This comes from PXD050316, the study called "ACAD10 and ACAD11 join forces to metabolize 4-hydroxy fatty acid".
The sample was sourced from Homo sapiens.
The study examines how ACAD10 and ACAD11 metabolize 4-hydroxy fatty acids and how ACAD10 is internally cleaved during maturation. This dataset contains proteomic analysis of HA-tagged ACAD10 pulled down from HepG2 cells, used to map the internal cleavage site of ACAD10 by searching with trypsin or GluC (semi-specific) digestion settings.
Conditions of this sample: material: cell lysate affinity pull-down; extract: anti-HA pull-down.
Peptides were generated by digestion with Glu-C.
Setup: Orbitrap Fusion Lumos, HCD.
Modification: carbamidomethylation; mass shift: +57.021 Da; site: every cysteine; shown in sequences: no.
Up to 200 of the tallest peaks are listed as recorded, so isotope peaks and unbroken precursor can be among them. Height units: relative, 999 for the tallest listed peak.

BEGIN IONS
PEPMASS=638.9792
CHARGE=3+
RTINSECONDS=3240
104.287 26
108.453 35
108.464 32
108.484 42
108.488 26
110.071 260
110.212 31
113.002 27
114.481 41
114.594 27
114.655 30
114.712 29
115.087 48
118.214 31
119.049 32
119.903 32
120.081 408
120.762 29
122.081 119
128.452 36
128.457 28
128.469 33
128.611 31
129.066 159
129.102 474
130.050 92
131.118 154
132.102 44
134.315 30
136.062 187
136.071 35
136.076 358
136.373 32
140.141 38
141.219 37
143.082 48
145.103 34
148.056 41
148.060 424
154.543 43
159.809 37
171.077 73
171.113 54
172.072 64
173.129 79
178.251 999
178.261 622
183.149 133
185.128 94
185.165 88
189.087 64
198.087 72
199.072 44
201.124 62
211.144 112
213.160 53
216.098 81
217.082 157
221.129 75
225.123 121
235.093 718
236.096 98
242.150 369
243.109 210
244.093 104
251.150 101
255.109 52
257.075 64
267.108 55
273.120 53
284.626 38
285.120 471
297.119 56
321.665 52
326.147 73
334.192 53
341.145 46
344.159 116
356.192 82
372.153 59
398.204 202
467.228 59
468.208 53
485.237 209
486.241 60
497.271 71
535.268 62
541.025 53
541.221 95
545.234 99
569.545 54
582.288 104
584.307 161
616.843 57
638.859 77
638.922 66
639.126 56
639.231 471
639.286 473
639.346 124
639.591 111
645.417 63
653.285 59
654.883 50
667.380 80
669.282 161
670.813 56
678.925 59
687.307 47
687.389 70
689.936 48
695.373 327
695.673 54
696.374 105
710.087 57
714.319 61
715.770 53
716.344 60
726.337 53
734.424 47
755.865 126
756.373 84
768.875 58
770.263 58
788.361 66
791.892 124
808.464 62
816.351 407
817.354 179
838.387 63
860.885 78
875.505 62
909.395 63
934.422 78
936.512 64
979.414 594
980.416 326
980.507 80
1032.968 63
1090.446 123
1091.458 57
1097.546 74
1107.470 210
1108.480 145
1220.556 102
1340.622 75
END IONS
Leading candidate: LQNEPILQYFQNAVSE plus a sodium ion in place of a proton (+21.982 Da), site not determined (0.90)
From protein: U3 small nucleolar ribonucleoprotein protein MPP10 (MPHOSPH10, O00566)
Taxon: Homo sapiens
Precursor neutral mass: 1913.916 Da
Peak assignments: 257.075 is y2 | 541.221 is y5 | 669.282 is y6 | 816.351 is y7 | 979.414 is y8 | 1107.470 is y9 | 1220.556 is y10 | 242.150 is b2 | 356.192 is b3 | 485.237 is b4 | 582.288 is b5 | 695.373 is b6 | 808.464 is b7 | 936.512 is b8 | 1090.446 is y9-17 | 225.123 is b2-17 | 467.228 is b4-18 | 468.208 is b4-17 | 667.380 is a6 | 341.145 is int(NEP) | 372.153 is int(QNE) | 120.081 is imm F | 136.076 is imm Y | 486.241 is b4 M+1 | 696.374 is b6 M+1 | 817.354 is y7 M+1 | 980.416 is y8 M+1 | 1091.458 is y9-17 M+1 | 1108.480 is y9 M+1